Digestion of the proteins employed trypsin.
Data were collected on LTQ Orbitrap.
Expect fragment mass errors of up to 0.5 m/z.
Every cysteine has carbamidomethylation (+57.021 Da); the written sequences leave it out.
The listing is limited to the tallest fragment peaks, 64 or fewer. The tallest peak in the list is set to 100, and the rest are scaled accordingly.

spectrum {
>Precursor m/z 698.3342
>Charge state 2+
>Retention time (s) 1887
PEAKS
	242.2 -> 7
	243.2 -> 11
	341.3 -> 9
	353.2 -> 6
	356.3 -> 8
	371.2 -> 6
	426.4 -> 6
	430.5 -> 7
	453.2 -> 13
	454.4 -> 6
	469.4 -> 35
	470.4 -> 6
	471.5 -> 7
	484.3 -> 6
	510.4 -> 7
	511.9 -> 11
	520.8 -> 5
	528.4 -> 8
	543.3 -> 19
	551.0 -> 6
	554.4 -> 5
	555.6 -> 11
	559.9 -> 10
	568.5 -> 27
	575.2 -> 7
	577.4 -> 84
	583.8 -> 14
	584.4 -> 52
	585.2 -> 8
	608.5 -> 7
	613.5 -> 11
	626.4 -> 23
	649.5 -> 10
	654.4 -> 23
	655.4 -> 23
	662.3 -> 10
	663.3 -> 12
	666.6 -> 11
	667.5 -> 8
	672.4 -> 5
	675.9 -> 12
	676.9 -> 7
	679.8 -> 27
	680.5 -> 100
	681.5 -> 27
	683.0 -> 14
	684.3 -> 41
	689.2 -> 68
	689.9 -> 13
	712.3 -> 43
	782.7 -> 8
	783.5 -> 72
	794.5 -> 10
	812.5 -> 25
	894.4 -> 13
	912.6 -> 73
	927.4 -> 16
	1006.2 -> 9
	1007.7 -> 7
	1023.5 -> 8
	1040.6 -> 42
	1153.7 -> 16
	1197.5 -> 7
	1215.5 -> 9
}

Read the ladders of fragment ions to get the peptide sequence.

The precursor has m/z 698.3342 and charge 2+, which gives a neutral mass of 1394.654 Da.

y-ion ladder, read starting at the C-terminus, from H2O plus a proton (19.018):
y? 341.3: +322.3 = a stretch that the mass alone does not identify
y? 469.4: +128.1 = K/Q
y? 584.4: +115.0 = D
y? 712.3: +127.9 = K/Q
y? 783.5: +71.2 = A
y? 912.6: +129.1 = E
y? 1040.6: +128.0 = K/Q
y? 1153.7: +113.1 = L/I
Going from the last y ion to the whole peptide (MH+): 242.0 = a gap consistent with E + L/I, or K/Q + N

Here is the b series, read from the N-terminus and starting from a proton (1.007):
b2 243.2: +242.2 = a gap consistent with E + L/I, or K/Q + N
b3 356.3: +113.1 = L/I
b4 484.3: +128.0 = K/Q
b5 613.5: +129.2 = E
b6 684.3: +70.8 = A
b7 812.5: +128.2 = K/Q
b8 927.4: +114.9 = D
Interval from the last b ion to the full peptide (MH+ less H2O): 450.3 = a stretch that the mass alone does not identify

These singly charged ions give only part of the sequence: [gap 242.2]L(K/Q)EA(K/Q)D(K/Q)[gap 322.3]. L = Leu or Ile.

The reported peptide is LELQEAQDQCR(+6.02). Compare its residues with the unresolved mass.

- LE: calculated 242.127, observed 242.2
- C(+57.02)R(+6.02): calculated 322.152, observed 322.3
Peptide mass: 1394.656 Da (calculated).

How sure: 0.99
Peak assignments: [(341.3, "y2"), (469.4, "y3"), (584.4, "y4"), (712.3, "y5"), (783.5, "y6"), (912.6, "y7"), (1040.6, "y8"), (520.8, "y8 2+"), (1153.7, "y9"), (577.4, "y9 2+"), (243.2, "b2"), (356.3, "b3"), (484.3, "b4"), (613.5, "b5"), (684.3, "b6"), (812.5, "b7"), (927.4, "b8"), (1023.5, "y8-NH3"), (568.5, "y9-H2O 2+"), (794.5, "b7-H2O"), (1197.5, "b10-H2O"), (689.2, "precursor-H2O 2+"), (470.4, "y3 isotope")]